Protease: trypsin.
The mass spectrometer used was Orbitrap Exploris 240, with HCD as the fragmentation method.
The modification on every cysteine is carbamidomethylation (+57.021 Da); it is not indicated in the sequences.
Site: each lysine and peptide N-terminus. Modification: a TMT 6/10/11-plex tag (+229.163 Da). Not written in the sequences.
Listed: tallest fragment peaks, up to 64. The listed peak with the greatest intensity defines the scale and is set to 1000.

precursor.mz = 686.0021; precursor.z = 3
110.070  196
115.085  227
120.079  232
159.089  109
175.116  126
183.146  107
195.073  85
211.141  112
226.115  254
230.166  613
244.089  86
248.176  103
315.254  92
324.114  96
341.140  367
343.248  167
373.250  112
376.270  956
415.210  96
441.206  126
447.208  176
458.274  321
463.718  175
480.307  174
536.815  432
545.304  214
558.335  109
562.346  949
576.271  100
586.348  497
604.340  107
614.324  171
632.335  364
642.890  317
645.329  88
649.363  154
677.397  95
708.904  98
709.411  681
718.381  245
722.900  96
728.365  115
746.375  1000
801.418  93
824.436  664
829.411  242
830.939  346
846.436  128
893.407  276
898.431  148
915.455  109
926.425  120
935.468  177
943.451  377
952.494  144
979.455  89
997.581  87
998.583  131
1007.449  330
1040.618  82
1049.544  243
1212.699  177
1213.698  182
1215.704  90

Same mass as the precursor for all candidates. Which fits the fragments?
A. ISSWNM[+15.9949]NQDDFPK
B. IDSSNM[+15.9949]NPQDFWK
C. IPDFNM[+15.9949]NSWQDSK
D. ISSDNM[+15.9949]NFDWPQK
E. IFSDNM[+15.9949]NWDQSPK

IDSSNM[+15.9949]NPQDFWK (B). Tally of matched b and y ions: 2 for A, 13 for B, 2 for C, 7 for D and 2 for E.

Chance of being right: 0.99
Explained peaks: 120.08 F immonium, 159.09 W immonium, 226.12 int. PQ, 230.17 whole tag, 244.09 int. QD, 315.25 a1+, 341.14 int. PQD, 343.25 b1+, 376.27 y1+, 458.27 b2+, 545.30 b3+, 562.35 y2+, 604.34 a4+, 614.32 b4-H2O+, 632.34 b4+, 709.41 y3+, 718.38 a5+, 728.37 b5-H2O+, 746.38 b5+, 824.44 y4+, 829.41 b6-CH4SO+, 893.41 b6+, 935.47 y5-NH3+, 943.45 b7-CH4SO+, 952.49 y5+, 979.46 a7+, 1007.45 b7+, 1049.54 y6+